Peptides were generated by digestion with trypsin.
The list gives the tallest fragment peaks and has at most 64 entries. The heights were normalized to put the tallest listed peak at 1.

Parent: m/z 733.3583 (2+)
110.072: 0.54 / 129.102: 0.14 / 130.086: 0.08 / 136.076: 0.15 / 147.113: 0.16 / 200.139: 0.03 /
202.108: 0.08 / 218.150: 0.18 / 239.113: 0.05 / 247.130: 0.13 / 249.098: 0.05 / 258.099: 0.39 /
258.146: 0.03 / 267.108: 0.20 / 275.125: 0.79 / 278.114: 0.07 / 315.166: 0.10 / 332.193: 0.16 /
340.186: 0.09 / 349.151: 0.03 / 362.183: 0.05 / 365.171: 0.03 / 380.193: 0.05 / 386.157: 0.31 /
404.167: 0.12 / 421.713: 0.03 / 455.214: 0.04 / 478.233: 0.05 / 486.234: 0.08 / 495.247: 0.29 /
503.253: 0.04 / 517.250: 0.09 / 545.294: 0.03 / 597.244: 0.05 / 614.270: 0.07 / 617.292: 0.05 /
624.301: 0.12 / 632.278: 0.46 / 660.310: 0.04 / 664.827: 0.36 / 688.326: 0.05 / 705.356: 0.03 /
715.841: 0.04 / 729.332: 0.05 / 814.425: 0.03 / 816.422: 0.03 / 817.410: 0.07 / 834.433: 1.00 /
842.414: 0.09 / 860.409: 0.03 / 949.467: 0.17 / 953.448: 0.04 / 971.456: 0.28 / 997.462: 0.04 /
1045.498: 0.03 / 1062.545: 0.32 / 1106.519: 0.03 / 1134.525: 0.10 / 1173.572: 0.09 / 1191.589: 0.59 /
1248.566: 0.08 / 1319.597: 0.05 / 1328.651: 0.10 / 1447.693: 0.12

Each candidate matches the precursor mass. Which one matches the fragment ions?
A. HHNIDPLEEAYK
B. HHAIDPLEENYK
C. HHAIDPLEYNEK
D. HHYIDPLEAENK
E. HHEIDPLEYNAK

E, sequence HHEIDPLEYNAK.

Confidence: secure
Matched peaks:
* 147.11 = y1
* 218.15 = y2
* 332.19 = y3
* 624.30 = y5
* 834.43 = y7
* 949.47 = y8
* 1062.55 = y9
* 1191.59 = y10
* 1328.65 = y11
* 664.83 = y11++
* 275.13 = b2
* 404.17 = b3
* 517.25 = b4
* 632.28 = b5
* 729.33 = b6
* 365.17 = b6++
* 842.41 = b7
* 421.71 = b7++
* 971.46 = b8
* 486.23 = b8++
* 1134.53 = b9
* 1248.57 = b10
* 1319.60 = b11
* 660.31 = b11++
* 129.10 = y1-H2O
* 130.09 = y1-NH3
* 200.14 = y2-H2O
* 315.17 = y3-NH3
* 478.23 = y4-NH3
* 816.42 = y7-H2O
* 817.41 = y7-NH3
* 1173.57 = y10-H2O
* 386.16 = b3-H2O
* 614.27 = b5-H2O
* 953.45 = b8-H2O
* 247.13 = a2
* 814.43 = a7
* 1106.52 = a9
* 239.11 = int HE-CO
* 249.10 = int HE-H2O
* 267.11 = int HE
* 278.11 = int YN
* 340.19 = int PLE
* 349.15 = int YNA
* 362.18 = int HEI-H2O
* 380.19 = int HEI
* 455.21 = int EIDP
* 503.25 = int PLEY
* 617.29 = int PLEYN
* 688.33 = int PLEYNA
* 110.07 = H immonium
* 136.08 = Y immonium